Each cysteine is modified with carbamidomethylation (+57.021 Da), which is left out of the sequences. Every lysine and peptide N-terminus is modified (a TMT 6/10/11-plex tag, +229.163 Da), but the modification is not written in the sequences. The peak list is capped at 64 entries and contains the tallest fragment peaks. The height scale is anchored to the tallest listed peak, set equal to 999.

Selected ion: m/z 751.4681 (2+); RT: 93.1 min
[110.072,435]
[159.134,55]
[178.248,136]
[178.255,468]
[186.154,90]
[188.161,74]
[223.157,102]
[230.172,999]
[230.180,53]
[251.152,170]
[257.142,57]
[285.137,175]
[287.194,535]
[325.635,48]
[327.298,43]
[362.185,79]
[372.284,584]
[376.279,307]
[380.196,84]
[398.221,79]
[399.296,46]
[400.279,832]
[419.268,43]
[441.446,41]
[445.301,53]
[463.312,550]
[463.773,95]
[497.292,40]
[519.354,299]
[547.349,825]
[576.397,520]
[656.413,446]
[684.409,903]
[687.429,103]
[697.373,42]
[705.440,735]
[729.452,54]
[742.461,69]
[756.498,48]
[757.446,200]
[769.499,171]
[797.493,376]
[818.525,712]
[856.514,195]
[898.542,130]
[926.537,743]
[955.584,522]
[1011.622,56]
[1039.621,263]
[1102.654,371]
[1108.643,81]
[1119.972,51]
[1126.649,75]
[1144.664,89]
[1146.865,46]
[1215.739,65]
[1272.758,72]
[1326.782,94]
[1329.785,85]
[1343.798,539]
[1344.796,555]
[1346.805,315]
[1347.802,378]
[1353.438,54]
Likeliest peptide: GIFHLELSK
Confidence: 99%
Molecular formula: C65[13C]8H118N14[15N]2O17 | Theoretical neutral mass: 1500.9070 Da | Precursor mass error: +9.7 ppm | Matched intensity: 76% | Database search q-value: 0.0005 | Protein: Dipeptidase (Dhaf_2770, B8FX75) | Location: 187-195 | Residues the ladder does not order: none
Identified fragments:
- Imm-H, 110.072
- int. HL-CO, 223.157
- whole tag, 230.172
- int. HL, 251.152
- int. FH-CO, 257.142
- int. FH, 285.137
- b1, 287.194
- int. HLE-H2O, 362.185
- a2, 372.284
- y1, 376.279
- int. HLE, 380.196
- int. IFH, 398.221
- b2, 400.279
- y2-H2O, 445.301
- y2, 463.312
- b6^2, 463.773
- a3, 519.354
- b3, 547.349
- y3, 576.397
- a4, 656.413
- b4, 684.409
- y4-H2O, 687.429
- y4, 705.440
- parent-H2O^2, 742.461
- a5, 769.499
- b5, 797.493
- y5, 818.525
- a6, 898.542
- b6, 926.537
- y6, 955.584
- a7, 1011.622
- b7, 1039.621
- y7, 1102.654
- b8-H2O, 1108.643
- b8, 1126.649
- y8, 1215.739

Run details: Species: Desulfitobacterium hafniense DCB-2. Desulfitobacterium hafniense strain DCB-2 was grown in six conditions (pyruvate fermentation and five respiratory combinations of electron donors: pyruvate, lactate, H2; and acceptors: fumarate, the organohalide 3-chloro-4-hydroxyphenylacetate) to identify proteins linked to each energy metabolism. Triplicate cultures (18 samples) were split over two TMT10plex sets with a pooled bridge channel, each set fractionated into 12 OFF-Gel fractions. Sample conditions: strain: DCB-2; material: cells; extract: OFF-Gel peptide fraction; fraction: 09. The proteins had been digested by trypsin. Data were collected with HCD fragmentation on Orbitrap Fusion Lumos.